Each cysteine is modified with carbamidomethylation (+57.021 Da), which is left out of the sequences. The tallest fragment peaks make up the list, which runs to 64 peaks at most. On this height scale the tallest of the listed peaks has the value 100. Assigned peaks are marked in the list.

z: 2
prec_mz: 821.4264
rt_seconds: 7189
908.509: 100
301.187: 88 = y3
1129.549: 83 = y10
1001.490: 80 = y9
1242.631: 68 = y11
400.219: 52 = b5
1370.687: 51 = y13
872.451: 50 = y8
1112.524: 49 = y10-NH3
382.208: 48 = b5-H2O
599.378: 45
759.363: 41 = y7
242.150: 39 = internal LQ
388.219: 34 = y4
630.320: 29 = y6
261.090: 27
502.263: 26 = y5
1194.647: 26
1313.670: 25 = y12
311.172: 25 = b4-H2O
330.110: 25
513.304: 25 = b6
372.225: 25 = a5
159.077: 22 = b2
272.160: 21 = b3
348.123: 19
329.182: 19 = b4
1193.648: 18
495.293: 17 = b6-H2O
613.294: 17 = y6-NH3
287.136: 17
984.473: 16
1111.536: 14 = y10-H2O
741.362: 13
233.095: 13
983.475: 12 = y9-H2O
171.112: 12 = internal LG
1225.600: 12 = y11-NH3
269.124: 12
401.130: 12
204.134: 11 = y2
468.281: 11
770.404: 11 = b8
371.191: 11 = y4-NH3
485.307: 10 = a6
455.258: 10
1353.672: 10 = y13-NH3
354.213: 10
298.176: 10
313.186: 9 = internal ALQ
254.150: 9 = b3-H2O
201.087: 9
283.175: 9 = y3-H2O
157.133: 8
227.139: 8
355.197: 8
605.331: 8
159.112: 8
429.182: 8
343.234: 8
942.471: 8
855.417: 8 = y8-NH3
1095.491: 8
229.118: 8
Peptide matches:
- SALGALQELEQNSPGK: 0.99
Elemental formula: C69H116N20O26; Calculated monoisotopic mass: 1640.8370 Da; Mass error: +0.8 ppm; Explained intensity: 70%; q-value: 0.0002; From protein: Elongation factor Tu (tufA, O66429); Location: 178-193

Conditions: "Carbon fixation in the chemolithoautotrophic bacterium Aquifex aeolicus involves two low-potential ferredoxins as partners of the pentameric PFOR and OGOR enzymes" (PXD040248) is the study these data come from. Taxonomy: Aquifex aeolicus. The sample: strain: VF5; material: cells; medium: SME mineral medium with thiosulfate under H2/CO2; time: late exponential phase; extract: total protein extract (5% SDS), S-Trap digestion. Enzymatic digestion was performed using trypsin. Data were collected with HCD fragmentation on Q Exactive.